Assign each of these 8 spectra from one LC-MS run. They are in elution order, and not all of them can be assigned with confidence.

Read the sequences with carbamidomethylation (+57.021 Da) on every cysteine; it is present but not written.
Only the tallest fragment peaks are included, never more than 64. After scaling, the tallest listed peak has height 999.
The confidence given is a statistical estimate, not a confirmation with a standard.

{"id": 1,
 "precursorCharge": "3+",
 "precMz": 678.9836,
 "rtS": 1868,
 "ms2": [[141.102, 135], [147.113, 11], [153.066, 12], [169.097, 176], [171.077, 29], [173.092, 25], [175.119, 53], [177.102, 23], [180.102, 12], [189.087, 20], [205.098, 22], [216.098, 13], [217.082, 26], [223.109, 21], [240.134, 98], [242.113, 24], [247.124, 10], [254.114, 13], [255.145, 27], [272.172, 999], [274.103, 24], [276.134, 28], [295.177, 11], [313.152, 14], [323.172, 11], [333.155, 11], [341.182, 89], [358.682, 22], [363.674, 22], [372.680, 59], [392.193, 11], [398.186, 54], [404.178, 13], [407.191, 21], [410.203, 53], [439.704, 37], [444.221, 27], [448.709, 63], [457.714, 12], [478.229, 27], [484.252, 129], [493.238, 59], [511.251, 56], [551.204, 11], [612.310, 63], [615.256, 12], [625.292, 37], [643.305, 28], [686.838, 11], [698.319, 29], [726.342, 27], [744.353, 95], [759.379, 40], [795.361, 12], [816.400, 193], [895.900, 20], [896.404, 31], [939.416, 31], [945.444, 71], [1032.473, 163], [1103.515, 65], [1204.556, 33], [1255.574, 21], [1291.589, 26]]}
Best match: (+26.02)-AAATSTNTSTASEGFQPDPR (probable)
Calculated monoisotopic mass: 2033.9290 Da
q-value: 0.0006
Neutral mass: 2033.929 Da
Identified fragments: y2 = 272.172, y7 = 816.400, b2 = 169.097, y9 = 1032.473, a2 = 141.102, y4 = 484.252, b3 = 240.134, b8 = 744.353, b4 = 341.182, y8 = 945.444, y10 = 1103.515, y5 = 612.310, b6-18 = 511.251, b5-18 = 410.203, y1 = 175.119, y6 = 759.379, b7-18 = 625.292, y11 = 1204.556, internal TS-18 = 171.077, internal FQ = 276.134, b7 = 643.305, y2-17 = 255.145, b8-18 = 726.342, internal SE = 217.082, y12 = 1291.589, internal AT = 173.092, internal SEG = 274.103, internal GF-28 = 177.102, internal GF = 205.098, internal TS = 189.087, internal TN = 216.098, internal TSTN = 404.178, y15-18^2+ = 795.361, b4-18 = 323.172, internal GFQ = 333.155

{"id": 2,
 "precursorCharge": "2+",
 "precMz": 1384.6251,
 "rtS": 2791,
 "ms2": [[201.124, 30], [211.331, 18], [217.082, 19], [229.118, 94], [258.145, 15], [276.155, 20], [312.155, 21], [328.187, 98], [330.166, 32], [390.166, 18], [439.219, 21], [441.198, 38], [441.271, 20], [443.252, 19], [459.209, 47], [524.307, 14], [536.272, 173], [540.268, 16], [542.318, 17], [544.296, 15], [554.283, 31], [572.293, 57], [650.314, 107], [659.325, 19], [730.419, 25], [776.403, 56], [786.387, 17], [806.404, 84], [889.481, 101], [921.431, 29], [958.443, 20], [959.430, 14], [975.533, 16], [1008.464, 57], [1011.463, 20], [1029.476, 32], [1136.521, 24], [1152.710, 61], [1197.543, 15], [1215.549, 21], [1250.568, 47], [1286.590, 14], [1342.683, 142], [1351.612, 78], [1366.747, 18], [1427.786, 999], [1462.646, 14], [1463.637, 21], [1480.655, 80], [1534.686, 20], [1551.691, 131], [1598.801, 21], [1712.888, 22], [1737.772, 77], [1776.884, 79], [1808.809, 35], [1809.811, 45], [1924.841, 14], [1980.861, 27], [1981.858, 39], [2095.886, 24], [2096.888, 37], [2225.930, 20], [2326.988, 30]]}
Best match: VEVLTEDGDAWAETNQSDGVNPYEK as its M+2 isotope (confident)
Calculated monoisotopic mass: 2765.2304 Da
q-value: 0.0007
Neutral mass: 2767.236 Da (M+2 peak)
Identified fragments: y4 = 536.272, y14 = 1551.691, y5 = 650.314, b3 = 328.187, b2 = 229.118, y7 = 806.404, y13 = 1480.655, y12 = 1351.612, y15 = 1737.772, y9 = 1008.464, internal LTED = 459.209, y11 = 1250.568, y16 isotope = 1809.811, y18 isotope = 1981.858, y19 isotope = 2096.888, y16 = 1808.809, b10 = 1029.476, a2 = 201.124, y8 = 921.431, y18 = 1980.861, y10 = 1136.521, y19 = 2095.886, y13-17 = 1463.637, y3 = 439.219, b11 = 1215.549, y2 = 276.155, b9 = 958.443, b4 = 441.271, b10-18 = 1011.463, internal EVLT = 443.252, internal PYE = 390.166, b5 = 542.318, b7 = 786.387, y2-18 = 258.145, b11-18 = 1197.543, y13-18 = 1462.646, b12 = 1286.590, b5-18 = 524.307

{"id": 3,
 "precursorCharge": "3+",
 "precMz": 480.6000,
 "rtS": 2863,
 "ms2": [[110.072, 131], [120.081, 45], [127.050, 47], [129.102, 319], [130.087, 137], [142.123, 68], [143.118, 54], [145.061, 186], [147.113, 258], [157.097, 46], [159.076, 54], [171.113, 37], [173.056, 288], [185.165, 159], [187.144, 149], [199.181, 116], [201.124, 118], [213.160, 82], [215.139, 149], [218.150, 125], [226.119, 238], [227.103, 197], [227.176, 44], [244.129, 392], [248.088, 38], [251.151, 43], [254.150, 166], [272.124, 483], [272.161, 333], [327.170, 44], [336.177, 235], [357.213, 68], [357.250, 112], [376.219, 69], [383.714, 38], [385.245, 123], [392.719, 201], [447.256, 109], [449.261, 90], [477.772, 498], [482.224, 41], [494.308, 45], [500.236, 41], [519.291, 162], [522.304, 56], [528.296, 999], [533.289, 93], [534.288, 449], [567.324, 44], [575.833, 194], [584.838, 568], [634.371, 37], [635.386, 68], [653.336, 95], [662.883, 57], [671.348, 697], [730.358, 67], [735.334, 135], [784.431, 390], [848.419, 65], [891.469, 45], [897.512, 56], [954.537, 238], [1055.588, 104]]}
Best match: N(+0.98)GVLTGLLHSAGTAK (confident)
Calculated monoisotopic mass: 1438.7780 Da
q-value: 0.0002
Neutral mass: 1438.778 Da
Identified fragments: y11^2+ = 528.296, y7 = 671.348, y12^2+ = 584.838, y10^2+ = 477.772, b3 = 272.124, y6 = 534.288, a3 = 244.129, y8 = 784.431, internal LTG = 272.161, y1-18 = 129.102, b2 = 173.056, y1 = 147.113, y10 = 954.537, y7^2+ = 336.177, y8^2+ = 392.719, y12-18^2+ = 575.833, a2 = 145.061, internal LTG-18 = 254.150, y11-18^2+ = 519.291, internal VL-28 = 185.165, internal LT = 215.139, internal LT-28 = 187.144, y1-17 = 130.087, Imm-H = 110.072, y2 = 218.150, internal LTGL = 385.245, y2-17 = 201.124, internal LL-28 = 199.181, y5 = 447.256, y11 = 1055.588, y7-18 = 653.336, y9^2+ = 449.261, internal VL = 213.160, y4 = 376.219, y14^2+ = 662.883, y9 = 897.512, internal TG = 159.076, internal GL-28 = 143.118, internal GV = 157.097, y7-18^2+ = 327.170, internal LL = 227.176, internal LH = 251.151, y8-18^2+ = 383.714, y13^2+ = 634.371, internal GL = 171.113

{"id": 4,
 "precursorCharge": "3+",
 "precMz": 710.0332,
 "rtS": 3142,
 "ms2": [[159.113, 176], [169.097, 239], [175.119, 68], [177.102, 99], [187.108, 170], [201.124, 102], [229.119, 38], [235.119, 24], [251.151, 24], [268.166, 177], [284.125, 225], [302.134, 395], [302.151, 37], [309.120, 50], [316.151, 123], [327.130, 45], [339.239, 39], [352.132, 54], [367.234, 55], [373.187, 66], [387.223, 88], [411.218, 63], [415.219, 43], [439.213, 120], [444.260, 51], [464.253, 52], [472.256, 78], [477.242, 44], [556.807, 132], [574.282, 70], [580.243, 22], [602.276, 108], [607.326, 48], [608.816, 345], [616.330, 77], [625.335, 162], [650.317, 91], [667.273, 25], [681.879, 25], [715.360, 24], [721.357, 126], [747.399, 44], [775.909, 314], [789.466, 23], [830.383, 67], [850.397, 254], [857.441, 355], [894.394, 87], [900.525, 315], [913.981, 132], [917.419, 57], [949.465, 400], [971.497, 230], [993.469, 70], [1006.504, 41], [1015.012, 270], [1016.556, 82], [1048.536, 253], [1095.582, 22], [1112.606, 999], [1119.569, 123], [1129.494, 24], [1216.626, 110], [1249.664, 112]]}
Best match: VSDLYGMIHPN(+0.98)ALNNLTVR (probable)
Calculated monoisotopic mass: 2127.0783 Da
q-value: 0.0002
Neutral mass: 2127.078 Da
Identified fragments: y10 = 1112.606, b3 = 302.134, y15^2+ = 857.441, y8 = 900.525, y14^2+ = 775.909, y18^2+ = 1015.012, b2-18 = 169.097, y17^2+ = 971.497, b3-18 = 284.125, a2 = 159.113, b2 = 187.108, y11^2+ = 625.335, y10^2+ = 556.807, y16^2+ = 913.981, internal SDL = 316.151, internal GMIH = 439.213, y11 = 1249.664, internal TV = 201.124, a4 = 387.223, y11-18^2+ = 616.330, y1 = 175.119, internal YGM = 352.132, y13^2+ = 747.399, b4 = 415.219, y18-17^2+ = 1006.504, internal DL = 229.119, internal GMI = 302.151, y12^2+ = 681.879, internal HP = 235.119, internal IH = 251.151, y10-17 = 1095.582

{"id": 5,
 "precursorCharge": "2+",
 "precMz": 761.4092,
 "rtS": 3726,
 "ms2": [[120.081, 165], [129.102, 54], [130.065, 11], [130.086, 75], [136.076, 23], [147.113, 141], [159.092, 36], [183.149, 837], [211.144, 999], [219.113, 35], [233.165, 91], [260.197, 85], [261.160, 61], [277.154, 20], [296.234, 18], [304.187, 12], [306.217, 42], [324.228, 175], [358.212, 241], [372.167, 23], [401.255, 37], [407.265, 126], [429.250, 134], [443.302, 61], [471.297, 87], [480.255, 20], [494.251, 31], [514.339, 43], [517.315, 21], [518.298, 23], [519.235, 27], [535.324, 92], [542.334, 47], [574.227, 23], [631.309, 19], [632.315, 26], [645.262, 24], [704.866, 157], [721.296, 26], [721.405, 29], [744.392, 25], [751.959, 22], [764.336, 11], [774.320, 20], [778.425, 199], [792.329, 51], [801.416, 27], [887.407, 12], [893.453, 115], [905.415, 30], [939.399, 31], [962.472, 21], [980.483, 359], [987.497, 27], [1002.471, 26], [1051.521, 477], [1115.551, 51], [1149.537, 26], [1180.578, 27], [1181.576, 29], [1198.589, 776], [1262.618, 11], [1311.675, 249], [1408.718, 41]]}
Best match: LPIFASN(+0.98)GWQFIK (confident)
Calculated monoisotopic mass: 1520.8028 Da
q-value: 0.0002
Neutral mass: 1520.804 Da
Identified fragments: b2 = 211.144, a2 = 183.149, y10 = 1198.589, y9 = 1051.521, y8 = 980.483, y11 = 1311.675, internal PIF = 358.212, y6 = 778.425, b3 = 324.228, Imm-F = 120.081, y12^2+ = 704.866, y1 = 147.113, internal PIFA = 429.250, y3 = 407.265, y7 = 893.453, y4 = 535.324, internal IF-28 = 233.165, b4 = 471.297, y2 = 260.197, y1-17 = 130.086, a4 = 443.302, internal IF = 261.160, y1-18 = 129.102, b10 = 1115.551, b5 = 542.334, a5 = 514.339, b3-18 = 306.217, y12 = 1408.718, Imm-W = 159.092, internal FA = 219.113, y10-18 isotope = 1181.576, y5 = 721.405, b9 = 987.497, internal GWQF = 519.235, y10-18 = 1180.578, b8 = 801.416, b7 = 744.392, internal GWQ = 372.167, y4-17 = 518.298, y4-18 = 517.315, y8-18 = 962.472, internal PIFASN(+0.98) = 631.309, a3 = 296.234, b11 = 1262.618

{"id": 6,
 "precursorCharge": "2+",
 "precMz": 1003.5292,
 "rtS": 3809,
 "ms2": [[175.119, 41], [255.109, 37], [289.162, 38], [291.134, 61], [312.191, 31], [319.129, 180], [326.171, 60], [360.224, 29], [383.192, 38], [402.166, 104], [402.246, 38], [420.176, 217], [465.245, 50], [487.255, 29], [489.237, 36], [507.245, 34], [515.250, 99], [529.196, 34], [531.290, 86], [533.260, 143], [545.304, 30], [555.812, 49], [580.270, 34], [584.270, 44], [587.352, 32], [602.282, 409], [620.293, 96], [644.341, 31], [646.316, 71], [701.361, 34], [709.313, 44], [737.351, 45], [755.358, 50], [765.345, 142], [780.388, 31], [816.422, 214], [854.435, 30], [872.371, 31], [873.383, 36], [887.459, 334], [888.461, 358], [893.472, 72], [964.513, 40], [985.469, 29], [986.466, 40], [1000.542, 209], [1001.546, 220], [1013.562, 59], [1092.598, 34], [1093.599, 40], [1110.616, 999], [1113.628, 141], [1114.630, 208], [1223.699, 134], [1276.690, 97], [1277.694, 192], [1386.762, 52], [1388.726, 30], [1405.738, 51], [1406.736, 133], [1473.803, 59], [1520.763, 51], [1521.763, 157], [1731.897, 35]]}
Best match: (+26.02)-YETLSYLPPLTDQQIAK (probable)
Calculated monoisotopic mass: 2005.0408 Da
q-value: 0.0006
Neutral mass: 2005.044 Da
Identified fragments: y10 = 1110.616, b5-18 = 602.282, b3 = 420.176, b2 = 319.129, b4 = 533.260, b6-18 = 765.345, y11 = 1223.699, b3-18 = 402.166, b4-18 = 515.250, b5 = 620.293, a2 = 291.134, y9 = 1013.562, y13 = 1473.803, y12 = 1386.762, y10^2+ = 555.812, y10-18 isotope = 1093.599, y10-18 = 1092.598, y5 = 587.352, internal PLT = 312.191

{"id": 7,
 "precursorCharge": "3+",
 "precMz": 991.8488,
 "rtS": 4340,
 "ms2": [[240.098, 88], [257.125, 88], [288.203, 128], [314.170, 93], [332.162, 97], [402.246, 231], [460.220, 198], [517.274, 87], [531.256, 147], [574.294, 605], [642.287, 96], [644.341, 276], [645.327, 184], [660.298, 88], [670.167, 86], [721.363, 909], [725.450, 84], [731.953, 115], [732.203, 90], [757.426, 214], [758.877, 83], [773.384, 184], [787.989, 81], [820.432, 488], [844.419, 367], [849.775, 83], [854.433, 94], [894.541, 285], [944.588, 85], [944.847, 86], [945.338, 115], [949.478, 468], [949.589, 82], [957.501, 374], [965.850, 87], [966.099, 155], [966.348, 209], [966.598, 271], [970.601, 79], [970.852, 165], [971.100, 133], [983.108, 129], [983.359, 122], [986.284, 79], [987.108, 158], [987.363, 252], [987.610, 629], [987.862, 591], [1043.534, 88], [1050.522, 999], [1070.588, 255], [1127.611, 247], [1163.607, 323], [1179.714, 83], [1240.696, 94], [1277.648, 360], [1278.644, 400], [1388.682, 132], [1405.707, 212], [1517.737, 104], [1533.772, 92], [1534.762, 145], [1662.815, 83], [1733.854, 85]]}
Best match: IAEPYAQALIGLAQQ(+0.98)QNLTEVFGDNLR (possible); IAEPYAQALIGLAQ(+0.98)QQNLTEVFGDNLR (unlikely)
Neutral mass: 2972.525 Da
Identified fragments, taking the likeliest candidate: y9 = 1050.522, y6 = 721.363, y7 = 820.432, y8 = 949.478, y11 isotope = 1278.644, b9 = 957.501, b8 = 844.419, y11 = 1277.648, y10 = 1163.607, internal PYAQAL = 644.341, b10 = 1070.588, b11 = 1127.611, y3 = 402.246, y12 = 1405.707, internal PYAQ = 460.220, b6 = 645.327, b7 = 773.384, internal PYAQA = 531.256, y13 = 1534.762, y12-17 = 1388.682, y2 = 288.203, y13-17 = 1517.737, internal PYA = 332.162, b12 = 1240.696, b3 = 314.170, y4 = 517.274, y15 = 1733.854, y13-18^2+ = 758.877, y14 = 1662.815

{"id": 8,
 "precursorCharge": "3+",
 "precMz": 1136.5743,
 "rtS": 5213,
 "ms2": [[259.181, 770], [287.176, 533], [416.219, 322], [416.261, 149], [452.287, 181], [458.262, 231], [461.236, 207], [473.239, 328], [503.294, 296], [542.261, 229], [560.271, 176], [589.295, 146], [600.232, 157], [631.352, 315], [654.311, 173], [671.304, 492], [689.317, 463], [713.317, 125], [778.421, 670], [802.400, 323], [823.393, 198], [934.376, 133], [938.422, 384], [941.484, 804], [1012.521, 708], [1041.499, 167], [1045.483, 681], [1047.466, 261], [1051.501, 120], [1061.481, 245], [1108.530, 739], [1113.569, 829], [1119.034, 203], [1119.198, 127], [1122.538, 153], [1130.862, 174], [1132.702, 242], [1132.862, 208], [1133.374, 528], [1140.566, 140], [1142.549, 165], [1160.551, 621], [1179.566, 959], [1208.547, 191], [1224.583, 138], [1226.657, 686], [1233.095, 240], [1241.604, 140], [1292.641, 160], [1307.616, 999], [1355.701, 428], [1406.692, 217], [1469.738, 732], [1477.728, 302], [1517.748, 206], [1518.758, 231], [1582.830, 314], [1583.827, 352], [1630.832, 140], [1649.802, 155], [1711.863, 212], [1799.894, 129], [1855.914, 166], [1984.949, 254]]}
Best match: VPNN(+0.98)YETDLIFPIIQTAANIAGIDYAQANEK (possible); VPN(+0.98)NYETDLIFPIIQTAANIAGIDYAQANEK (possible)
Neutral mass: 3406.701 Da
Identified fragments, taking the likeliest candidate: b11 = 1307.616, y11 = 1179.566, y10 = 1108.530, b10 = 1160.551, y8 = 938.422, y14 = 1477.728, b9 = 1047.466, b13 isotope = 1518.758, y13 = 1406.692, y4 = 461.236, b13 = 1517.748, y7 = 823.393, internal PIIQ = 452.287, b10-18 = 1142.549, y12 = 1292.641, y16 = 1649.802, y5 = 589.295, b14 = 1630.832, b8 = 934.376, y9 = 1051.501

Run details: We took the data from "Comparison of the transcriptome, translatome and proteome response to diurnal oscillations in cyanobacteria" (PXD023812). The material is from Synechocystis sp. PCC 6803 substr. GT-I. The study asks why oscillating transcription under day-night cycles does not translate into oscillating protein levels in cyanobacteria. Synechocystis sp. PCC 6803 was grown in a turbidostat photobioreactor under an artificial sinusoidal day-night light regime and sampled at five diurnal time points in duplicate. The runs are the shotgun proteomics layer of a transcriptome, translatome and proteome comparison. Bead-beating lysis in 8 M urea/TEAB, DTT/CAA reduction-alkylation, Lys-C then trypsin digestion, C18 Sep-Pak cleanup; nanoLC on 50 cm C18 column, 90 min gradient, Q Exactive HF data-dependent Top 8 acquisition. Sample conditions: strain: PCC 6803 substrain GT-I; material: cells; medium: BG-11; setting: turbidostat photobioreactor, artificial day-night light regime, 7% CO2. The peptides come from proteins digested with trypsin. Recorded with HCD fragmentation (instrument: Q Exactive HF).